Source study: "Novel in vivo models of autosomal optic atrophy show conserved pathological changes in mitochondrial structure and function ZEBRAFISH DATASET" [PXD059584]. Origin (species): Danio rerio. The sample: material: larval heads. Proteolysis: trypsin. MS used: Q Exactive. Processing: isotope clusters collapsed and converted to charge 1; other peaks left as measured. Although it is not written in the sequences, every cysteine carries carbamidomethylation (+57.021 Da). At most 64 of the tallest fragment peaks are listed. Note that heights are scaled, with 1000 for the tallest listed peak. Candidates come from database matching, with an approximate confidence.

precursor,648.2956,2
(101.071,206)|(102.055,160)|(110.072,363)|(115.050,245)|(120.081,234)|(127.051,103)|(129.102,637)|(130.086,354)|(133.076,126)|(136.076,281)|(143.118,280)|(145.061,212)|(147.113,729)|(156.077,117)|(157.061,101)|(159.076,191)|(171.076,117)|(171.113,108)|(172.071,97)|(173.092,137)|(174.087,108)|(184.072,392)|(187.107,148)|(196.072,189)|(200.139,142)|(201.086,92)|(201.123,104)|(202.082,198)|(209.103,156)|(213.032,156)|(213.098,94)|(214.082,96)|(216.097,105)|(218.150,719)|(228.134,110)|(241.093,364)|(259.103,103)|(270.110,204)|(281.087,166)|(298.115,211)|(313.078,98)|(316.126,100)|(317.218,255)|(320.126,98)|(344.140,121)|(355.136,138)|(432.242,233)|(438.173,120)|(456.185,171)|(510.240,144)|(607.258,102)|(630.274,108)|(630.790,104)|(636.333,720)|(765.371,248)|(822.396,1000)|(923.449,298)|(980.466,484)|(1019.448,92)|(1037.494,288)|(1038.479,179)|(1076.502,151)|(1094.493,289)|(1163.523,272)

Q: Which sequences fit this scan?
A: GGSGGGTGEGFDVAK
Chance of being right: 0.99
Could also be: nothing close

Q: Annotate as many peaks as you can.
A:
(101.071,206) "n/a"|(102.055,160) "Imm-E"|(110.072,363) "n/a"|(115.050,245) "b2"|(120.081,234) "Imm-F"|(127.051,103) "internal GS-18"|(129.102,637) "y1-18"|(130.086,354) "y1-17"|(133.076,126) "n/a"|(136.076,281) "n/a"|(143.118,280) "internal VA-28"|(145.061,212) "internal GS"|(147.113,729) "y1"|(156.077,117) "n/a"|(157.061,101) "n/a"|(159.076,191) "internal GT"|(171.076,117) "n/a"|(171.113,108) "internal VA"|(172.071,97) "internal GGG"|(173.092,137) "n/a"|(174.087,108) "a3"|(184.072,392) "b3-18"|(187.107,148) "n/a"|(196.072,189) "n/a"|(200.139,142) "y2-18"|(201.086,92) "n/a"|(201.123,104) "y2-17"|(202.082,198) "b3"|(209.103,156) "n/a"|(213.032,156) "n/a"|(213.098,94) "n/a"|(214.082,96) "n/a"|(216.097,105) "internal GGT"|(218.150,719) "y2"|(228.134,110) "n/a"|(241.093,364) "b4-18"|(259.103,103) "b4"|(270.110,204) "n/a"|(281.087,166) "n/a"|(298.115,211) "b5-18"|(313.078,98) "n/a"|(316.126,100) "b5"|(317.218,255) "y3"|(320.126,98) "internal GFD"|(344.140,121) "n/a"|(355.136,138) "b6-18"|(432.242,233) "y4"|(438.173,120) "n/a"|(456.185,171) "b7-18"|(510.240,144) "y11-18^2"|(607.258,102) "n/a"|(630.274,108) "n/a"|(630.790,104) "n/a"|(636.333,720) "y6"|(765.371,248) "y7"|(822.396,1000) "y8"|(923.449,298) "y9"|(980.466,484) "y10"|(1019.448,92) "n/a"|(1037.494,288) "y11"|(1038.479,179) "n/a"|(1076.502,151) "y12-18"|(1094.493,289) "y12"|(1163.523,272) "y13-18"

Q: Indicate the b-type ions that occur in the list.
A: b2, b3, b4 and b5.

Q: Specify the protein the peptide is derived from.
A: Developmentally-regulated GTP-binding protein 1 (drg1, Q7T340), residues 46 to 60.